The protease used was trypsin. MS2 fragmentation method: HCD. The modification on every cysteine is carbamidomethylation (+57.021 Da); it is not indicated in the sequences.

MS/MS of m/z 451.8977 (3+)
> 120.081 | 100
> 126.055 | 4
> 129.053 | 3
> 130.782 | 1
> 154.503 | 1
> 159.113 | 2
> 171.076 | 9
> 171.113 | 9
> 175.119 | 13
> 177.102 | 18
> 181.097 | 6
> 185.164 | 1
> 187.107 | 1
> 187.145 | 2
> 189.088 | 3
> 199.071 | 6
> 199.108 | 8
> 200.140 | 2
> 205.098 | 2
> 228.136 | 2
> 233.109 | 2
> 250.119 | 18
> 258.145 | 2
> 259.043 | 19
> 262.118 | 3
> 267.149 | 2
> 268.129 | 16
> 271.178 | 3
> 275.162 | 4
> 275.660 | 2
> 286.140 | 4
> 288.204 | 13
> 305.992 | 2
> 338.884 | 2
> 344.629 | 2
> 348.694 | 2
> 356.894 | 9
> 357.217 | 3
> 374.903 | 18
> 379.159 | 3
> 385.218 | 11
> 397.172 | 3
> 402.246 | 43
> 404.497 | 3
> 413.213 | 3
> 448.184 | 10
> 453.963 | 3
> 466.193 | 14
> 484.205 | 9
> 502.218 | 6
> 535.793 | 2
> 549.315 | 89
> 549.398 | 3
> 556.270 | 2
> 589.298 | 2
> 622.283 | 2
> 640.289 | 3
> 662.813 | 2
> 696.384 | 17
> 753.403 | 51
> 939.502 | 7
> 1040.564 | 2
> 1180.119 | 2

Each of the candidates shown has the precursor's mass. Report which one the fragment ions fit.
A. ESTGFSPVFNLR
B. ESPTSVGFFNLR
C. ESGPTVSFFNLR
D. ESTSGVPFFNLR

B.

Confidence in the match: 99%
Annotation: 120.081: immonium F, 159.113: int SV-28, 171.113: int PT-28, 175.119: y1, 177.102: int GF-28, 181.097: int PT-18, 187.107: int SV, 189.088: a2, 199.071: b2-18, 199.108: int PT, 200.140: int NL-28, 205.098: int GF, 228.136: int NL, 262.118: int FN, 271.178: y2-17, 275.162: y4^2, 286.140: a3, 288.204: y2, 348.694: y5^2, 385.218: y3-17, 397.172: b4-18, 402.246: y3, 484.205: b5-18, 502.218: b5, 549.315: y4, 589.298: int PTSVGF, 640.289: b7-18, 696.384: y5, 753.403: y6, 939.502: y8, 1040.564: y9